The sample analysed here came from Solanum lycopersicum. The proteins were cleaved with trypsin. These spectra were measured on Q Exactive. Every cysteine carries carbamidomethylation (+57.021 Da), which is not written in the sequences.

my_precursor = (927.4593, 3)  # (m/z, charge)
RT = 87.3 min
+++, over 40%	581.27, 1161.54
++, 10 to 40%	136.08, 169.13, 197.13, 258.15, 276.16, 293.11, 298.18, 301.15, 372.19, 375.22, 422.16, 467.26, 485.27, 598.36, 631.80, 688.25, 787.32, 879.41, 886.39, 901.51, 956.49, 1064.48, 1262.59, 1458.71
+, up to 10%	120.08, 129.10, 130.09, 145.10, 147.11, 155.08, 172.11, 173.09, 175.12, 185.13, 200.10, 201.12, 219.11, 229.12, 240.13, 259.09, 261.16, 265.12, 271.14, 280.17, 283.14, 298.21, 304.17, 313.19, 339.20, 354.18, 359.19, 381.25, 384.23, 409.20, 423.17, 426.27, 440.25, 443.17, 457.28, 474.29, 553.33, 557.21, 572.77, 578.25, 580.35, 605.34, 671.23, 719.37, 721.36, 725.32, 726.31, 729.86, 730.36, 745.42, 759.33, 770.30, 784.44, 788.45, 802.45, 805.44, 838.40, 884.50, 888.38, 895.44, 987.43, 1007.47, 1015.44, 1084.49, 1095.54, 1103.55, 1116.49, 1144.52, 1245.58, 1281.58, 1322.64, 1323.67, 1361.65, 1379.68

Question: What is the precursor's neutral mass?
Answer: 2779.356 Da, where the mass equals 3 times (m/z − 1.00728).

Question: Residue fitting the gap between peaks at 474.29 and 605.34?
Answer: Subtraction gives 131.05, which matches the residue mass of methionine (M) (131.04).

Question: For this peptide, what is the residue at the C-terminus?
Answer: Lysine, K.

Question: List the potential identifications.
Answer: {"TAQALIFGVYEEPVTPGQCNMVVEK": "99%"}

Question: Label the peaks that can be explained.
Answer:
| m/z | ion |
|---|---|
| 1161.54 | y10 |
| 581.27 | y10^2+ |
| 298.18 | int PVT |
| 485.27 | b5 |
| 631.80 | y11^2+ |
| 1262.59 | y11 |
| 372.19 | b4 |
| 169.13 | int PV-28 |
| 136.08 | imm. Y |
| 197.13 | int PV |
| 1458.71 | y13 |
| 375.22 | y3 |
| 1064.48 | y9 |
| 293.11 | int YE |
| 422.16 | int YEE |
| 901.51 | b9 |
| 276.16 | y2 |
| 598.36 | b6 |
| 688.25 | int PGQCNM |
| 258.15 | y2-18 |
| 467.26 | b5-18 |
| 879.41 | y7 |
| 301.15 | b3 |
| 147.11 | y1 |
| 280.17 | int PVT-18 |
| 129.10 | y1-18 |
| 474.29 | y4 |
| 802.45 | b8 |
| 173.09 | b2 |
| 580.35 | b6-18 |
| 283.14 | b3-18 |
| 201.12 | int VT |
| 457.28 | a5 |
| 130.09 | y1-17 |
| 1144.52 | y10-17 |
| 120.08 | imm. F |
| 200.10 | int AQ |
| 313.19 | int QAL |
| 730.36 | y13^2+ isotope |
| 265.12 | int YE-28 |
| 745.42 | b7 |
| 1245.58 | y11-17 |
| 259.09 | int EE |
| 729.86 | y13^2+ |
| 719.37 | y6 |
| 304.17 | int FGV |
| 271.14 | int AQA |
| 1007.47 | y8 |
| 354.18 | b4-18 |
| 145.10 | a2 |
| 384.23 | int AQAL |
| 443.17 | int PGQC |
| 557.21 | int PGQCN |
| 185.13 | int AL |
| 572.77 | y10-17^2+ |
| 229.12 | int VE |
| 172.11 | int AQ-28 |
| 155.08 | b2-18 |
| 426.27 | int QALI |
| 261.16 | int IF |
| 1361.65 | y12 |
| 605.34 | y5 |
| 784.44 | b8-18 |

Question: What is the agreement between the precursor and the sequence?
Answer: theoretical_mz=927.4593; error=0.0 ppm.

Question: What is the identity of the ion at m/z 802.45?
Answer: mz=802.45; ion=b8; description=the first 8 residues (TAQALIFG), charge 1+

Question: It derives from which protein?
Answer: Profilin-1 (PRO1, Q41344), residues 99 to 123.

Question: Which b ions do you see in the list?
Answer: b2, b3, b4, b5, b6, b7, b8 and b9.